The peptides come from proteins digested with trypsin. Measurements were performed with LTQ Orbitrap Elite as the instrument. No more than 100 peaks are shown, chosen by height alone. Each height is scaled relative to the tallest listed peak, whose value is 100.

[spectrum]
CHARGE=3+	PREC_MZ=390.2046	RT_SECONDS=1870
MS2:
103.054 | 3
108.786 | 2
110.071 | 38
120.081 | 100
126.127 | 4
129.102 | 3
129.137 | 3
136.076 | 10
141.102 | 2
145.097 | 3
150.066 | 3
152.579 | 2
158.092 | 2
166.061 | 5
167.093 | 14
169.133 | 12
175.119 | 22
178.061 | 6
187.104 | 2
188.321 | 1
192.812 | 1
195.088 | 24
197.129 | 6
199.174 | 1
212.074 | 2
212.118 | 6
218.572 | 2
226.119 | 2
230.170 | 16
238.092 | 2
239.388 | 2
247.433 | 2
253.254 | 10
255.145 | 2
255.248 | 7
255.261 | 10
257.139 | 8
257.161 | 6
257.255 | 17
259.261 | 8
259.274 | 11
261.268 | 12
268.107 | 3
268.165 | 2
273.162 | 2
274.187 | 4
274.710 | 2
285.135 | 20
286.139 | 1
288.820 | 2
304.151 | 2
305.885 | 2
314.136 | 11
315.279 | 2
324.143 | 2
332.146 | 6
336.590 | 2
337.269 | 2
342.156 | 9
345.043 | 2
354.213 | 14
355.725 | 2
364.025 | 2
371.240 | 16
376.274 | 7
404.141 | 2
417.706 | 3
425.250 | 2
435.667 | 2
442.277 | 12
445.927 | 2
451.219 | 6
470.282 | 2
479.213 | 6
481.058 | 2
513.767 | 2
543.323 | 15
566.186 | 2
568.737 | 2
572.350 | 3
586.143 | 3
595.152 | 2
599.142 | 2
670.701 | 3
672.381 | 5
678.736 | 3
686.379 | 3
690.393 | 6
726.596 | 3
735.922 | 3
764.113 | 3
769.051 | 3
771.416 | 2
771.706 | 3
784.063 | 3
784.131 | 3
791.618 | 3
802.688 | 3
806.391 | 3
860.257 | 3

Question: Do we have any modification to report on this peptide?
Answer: No, none.

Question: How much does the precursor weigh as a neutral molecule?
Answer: Evaluating 3 × (m/z − 1.00728) gives 1167.592 Da.

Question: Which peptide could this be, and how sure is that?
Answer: FHGHFTAPVR
Probability: 0.99
Could also be: none

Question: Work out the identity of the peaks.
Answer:
Imm-H 110.071
Imm-F 120.081
tag reporter 126.127
tag reporter 129.137
y1-NH3 158.092
int. HG-CO 167.093
int. PV-CO 169.133
y1 175.119
int. HG 195.088
int. PV 197.129
a2 257.139
y2-NH3 257.161
int. APV 268.165
y2 274.187
b2 285.135
b2 isotope 286.139
b3-H2O 324.143
int. HGH 332.146
b3 342.156
y3-NH3 354.213
y3 371.240
y4-NH3 425.250
y4 442.277
a4 451.219
b4 479.213
y5 543.323
y6-H2O 672.381
y6 690.393

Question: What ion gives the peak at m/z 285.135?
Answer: The peak at m/z 285.135 comes from b2, that is, the first 2 residues (FH), charge 1+.

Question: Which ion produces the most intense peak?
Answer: For m/z 120.081, the assignment is Imm-F: the immonium ion of phenylalanine.

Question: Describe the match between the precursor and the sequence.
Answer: Calc. m/z 390.2052, error -1.5 ppm.